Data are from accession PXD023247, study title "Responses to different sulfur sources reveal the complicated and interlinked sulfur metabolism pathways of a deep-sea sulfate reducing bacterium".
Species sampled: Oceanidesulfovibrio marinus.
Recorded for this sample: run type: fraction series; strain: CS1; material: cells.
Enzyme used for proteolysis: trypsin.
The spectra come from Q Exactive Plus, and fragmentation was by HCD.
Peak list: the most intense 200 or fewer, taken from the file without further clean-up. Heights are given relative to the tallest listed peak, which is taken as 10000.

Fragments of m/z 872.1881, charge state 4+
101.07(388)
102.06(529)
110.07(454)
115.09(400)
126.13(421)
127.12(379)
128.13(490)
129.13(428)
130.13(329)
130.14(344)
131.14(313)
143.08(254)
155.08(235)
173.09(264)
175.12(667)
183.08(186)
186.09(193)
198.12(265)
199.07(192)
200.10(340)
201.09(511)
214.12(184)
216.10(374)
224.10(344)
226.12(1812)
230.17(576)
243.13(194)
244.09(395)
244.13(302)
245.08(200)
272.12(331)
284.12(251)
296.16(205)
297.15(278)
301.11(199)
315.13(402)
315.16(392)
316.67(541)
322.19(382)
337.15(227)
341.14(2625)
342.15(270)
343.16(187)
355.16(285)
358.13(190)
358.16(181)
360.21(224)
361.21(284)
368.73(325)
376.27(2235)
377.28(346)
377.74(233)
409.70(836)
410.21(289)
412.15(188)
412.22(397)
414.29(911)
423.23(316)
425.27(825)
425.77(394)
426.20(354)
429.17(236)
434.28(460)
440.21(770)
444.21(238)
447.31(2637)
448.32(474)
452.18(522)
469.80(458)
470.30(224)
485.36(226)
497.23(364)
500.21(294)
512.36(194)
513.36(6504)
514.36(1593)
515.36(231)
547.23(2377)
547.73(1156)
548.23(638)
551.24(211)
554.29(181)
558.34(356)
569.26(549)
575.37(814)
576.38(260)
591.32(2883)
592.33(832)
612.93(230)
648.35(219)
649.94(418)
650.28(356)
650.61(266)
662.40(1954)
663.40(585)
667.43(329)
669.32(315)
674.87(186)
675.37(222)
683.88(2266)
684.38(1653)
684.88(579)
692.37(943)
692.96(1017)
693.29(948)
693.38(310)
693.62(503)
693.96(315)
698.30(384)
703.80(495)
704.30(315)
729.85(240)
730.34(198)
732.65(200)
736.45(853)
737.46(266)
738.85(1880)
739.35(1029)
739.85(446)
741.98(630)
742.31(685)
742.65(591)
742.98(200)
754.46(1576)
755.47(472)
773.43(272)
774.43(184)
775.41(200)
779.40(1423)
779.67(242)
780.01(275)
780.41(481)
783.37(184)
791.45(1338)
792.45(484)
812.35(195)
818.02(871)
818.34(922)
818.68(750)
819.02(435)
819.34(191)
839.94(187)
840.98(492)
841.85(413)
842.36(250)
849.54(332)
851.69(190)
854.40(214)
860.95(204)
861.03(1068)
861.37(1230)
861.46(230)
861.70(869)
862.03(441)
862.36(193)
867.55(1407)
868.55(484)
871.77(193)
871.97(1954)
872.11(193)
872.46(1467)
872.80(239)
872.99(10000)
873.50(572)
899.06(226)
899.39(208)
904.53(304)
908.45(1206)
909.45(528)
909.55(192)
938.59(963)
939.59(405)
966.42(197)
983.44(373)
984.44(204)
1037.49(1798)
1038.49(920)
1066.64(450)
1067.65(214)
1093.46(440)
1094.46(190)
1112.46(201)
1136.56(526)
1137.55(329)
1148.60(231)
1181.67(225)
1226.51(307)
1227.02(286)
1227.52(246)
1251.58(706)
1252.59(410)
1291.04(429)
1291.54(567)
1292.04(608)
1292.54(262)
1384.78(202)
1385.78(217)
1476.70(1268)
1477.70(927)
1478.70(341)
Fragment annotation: b_3+ = 513.36, y_5+ = 591.32, int PQD = 341.14, y_13++ = 738.85, int ATA-H2O = 226.12, y_9+ = 1037.49, b_3+ M+1 = 514.36, b_6+ = 754.46, y_7+ = 779.40, b_7+ = 867.55, y_13+ = 1476.70, y_8+ = 908.45, y_13++ M+1 = 739.35, b_8+ = 938.59, y_6+ = 692.37, y_13+ M+1 = 1477.70, y_9+ M+1 = 1038.49, b_2+ = 414.29, b_6-H2O+ = 736.45, y_5+ M+1 = 592.33, int PQDV = 440.21, y_11+ = 1251.58, y_1+ = 175.12, cleaved tag = 230.17, int PQDVE = 569.26, E immonium = 102.06, y_8+ M+1 = 909.45, y_10+ = 1136.56, tag reporter = 128.13, b_7+ M+1 = 868.55, y_7+ M+1 = 780.41, b_6+ M+1 = 755.47, b_9+ = 1066.64, y_13++ M+2 = 739.85, tag reporter = 129.13, tag reporter = 126.13, y_11+ M+1 = 1252.59, b_8+ M+1 = 939.59, int AQD = 315.13, int ATAA = 315.16, Q immonium = 101.07, int PQDVEE = 698.30, y_2+ = 322.19, tag reporter = 127.12, int AEPQ = 426.20, tag reporter = 130.14, y_13+ M+2 = 1478.70, b_7-H2O+ = 849.54, int AEA = 272.12, tag reporter = 130.13, b_5+ = 667.43, y_10+ M+1 = 1137.55, y_3+ = 423.23, tag reporter = 131.14, y_6+ M+1 = 693.38, int ATA = 244.13, int EPQ = 355.16, int PQD M+1 = 342.15, b_6-H2O+ M+1 = 737.46, y_13-H2O++ = 729.85, int AQDN = 429.17, b_3+ M+2 = 515.36, int EPQ-H2O = 337.15, a_3+ = 485.36, b_10+ = 1181.67, b_9+ M+1 = 1067.65, y_5++ = 296.16, int DNA = 301.11, y_13-H2O++ M+1 = 730.34, int QDN = 358.13, int QDV = 343.16, int AAA = 214.12, int VEE = 358.16, int PGSIAQ = 554.29
Putative IDs:
1. [TMT6plex]-ALVPGSIAQDNAEATAAAEPQDVEESTPATFR (high, 99%)
Modifications: a TMT 6/10/11-plex tag on the N-terminus; Calculated monoisotopic mass: 3484.7161 Da; Precursor mass error: +2.1 ppm; Backbone bonds with an ion: 19 of 31; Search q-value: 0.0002; Stretches of unproven order: A1-L2, P4-G5, N11-E19, P20-Q21, P28-A29